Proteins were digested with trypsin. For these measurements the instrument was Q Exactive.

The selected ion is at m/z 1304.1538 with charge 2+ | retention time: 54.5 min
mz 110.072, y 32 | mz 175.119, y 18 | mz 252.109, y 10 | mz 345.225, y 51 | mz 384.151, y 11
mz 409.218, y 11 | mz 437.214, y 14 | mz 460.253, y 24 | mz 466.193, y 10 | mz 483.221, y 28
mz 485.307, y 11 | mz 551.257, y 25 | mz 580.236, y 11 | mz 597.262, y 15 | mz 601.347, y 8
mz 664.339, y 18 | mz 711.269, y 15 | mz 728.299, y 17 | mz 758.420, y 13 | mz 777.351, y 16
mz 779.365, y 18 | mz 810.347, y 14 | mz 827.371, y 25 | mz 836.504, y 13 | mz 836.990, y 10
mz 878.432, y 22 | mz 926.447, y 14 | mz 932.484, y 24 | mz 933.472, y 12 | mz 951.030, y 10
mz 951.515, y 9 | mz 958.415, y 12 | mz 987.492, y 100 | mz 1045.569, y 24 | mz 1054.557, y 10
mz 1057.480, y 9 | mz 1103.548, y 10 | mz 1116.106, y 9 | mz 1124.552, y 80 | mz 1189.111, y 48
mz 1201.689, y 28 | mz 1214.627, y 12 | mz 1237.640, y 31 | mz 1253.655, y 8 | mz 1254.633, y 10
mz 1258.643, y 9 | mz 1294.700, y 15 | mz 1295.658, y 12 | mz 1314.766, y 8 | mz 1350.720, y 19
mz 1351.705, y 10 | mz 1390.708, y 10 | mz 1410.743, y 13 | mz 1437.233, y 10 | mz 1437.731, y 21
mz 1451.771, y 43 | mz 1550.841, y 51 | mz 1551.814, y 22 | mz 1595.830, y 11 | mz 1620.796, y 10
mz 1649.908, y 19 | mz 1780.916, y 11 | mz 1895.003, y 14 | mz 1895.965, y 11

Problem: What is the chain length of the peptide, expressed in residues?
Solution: A total of 24 residues.

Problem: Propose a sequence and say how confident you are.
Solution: VMPGDNVNMVVTLIHPIAMDDGLR (very strong)

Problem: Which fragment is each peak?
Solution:
110.07 → imm. H
175.12 → y1
345.23 → y3
384.15 → internal PGDN
460.25 → y4
483.22 → internal PGDNV
597.26 → internal PGDNVN
777.35 → y7
810.35 → b8-NH3
827.37 → b8
951.52 → b18++
958.42 → b9
987.49 → y9
1054.56 → y19++
1057.48 → b10
1103.55 → y20-NH3++
1124.55 → y10
1189.11 → y22++
1237.64 → y11
1254.63 → y23++
1295.66 → parent-NH3++
1350.72 → y12
1451.77 → y13
1550.84 → y14
1649.91 → y15
1895.00 → y17

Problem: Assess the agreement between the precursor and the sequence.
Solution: Since the calculated m/z is 1304.1582, the error works out to -3.4 ppm.

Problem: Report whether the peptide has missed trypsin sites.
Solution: The peptide contains none.

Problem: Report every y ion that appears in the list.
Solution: y1, y3, y4, y7, y9, y10, y11, y12, y13, y14, y15, y17, y19, y22 and y23.